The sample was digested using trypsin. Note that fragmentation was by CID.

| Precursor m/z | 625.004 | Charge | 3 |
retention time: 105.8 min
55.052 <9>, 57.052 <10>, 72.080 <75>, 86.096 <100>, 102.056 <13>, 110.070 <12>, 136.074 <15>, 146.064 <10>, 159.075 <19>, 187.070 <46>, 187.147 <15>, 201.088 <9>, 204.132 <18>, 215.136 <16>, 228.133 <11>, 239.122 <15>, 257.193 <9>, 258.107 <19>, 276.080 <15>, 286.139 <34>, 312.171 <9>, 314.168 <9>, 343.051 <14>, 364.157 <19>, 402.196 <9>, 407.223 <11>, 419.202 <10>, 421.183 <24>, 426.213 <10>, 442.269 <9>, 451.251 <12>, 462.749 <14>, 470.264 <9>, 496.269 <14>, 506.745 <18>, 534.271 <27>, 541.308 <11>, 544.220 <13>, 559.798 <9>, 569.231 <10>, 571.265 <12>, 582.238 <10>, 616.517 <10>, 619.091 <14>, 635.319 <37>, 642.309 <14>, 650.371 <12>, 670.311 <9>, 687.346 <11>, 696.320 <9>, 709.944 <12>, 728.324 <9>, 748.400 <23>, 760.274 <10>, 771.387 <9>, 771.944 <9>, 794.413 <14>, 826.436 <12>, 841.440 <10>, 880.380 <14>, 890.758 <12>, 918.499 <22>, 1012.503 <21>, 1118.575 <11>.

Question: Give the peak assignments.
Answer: 72.080 is imm V | 86.096 is imm L/I | 102.056 is imm E | 159.075 is a2 | 187.070 is b2 | 204.132 is y2 | 258.107 is internal DAA | 286.139 is b3 | 314.168 is internal VVD | 421.183 is y4 | 451.251 is y9-17^2 | 534.271 is y5 | 559.798 is y11^2 | 571.265 is b6 | 635.319 is y6 | 642.309 is b7 | 748.400 is y7 | 794.413 is y16^2 | 826.436 is b9 | 918.499 is y9 | 1012.503 is b11 | 1118.575 is y11

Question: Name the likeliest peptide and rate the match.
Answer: DAVVDAALAEGLLTLGC[Carbamidomethyl]GK 90%

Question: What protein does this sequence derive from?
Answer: 4-aminobutyrate aminotransferase (gabT, I3R6J3), residues 385 to 403.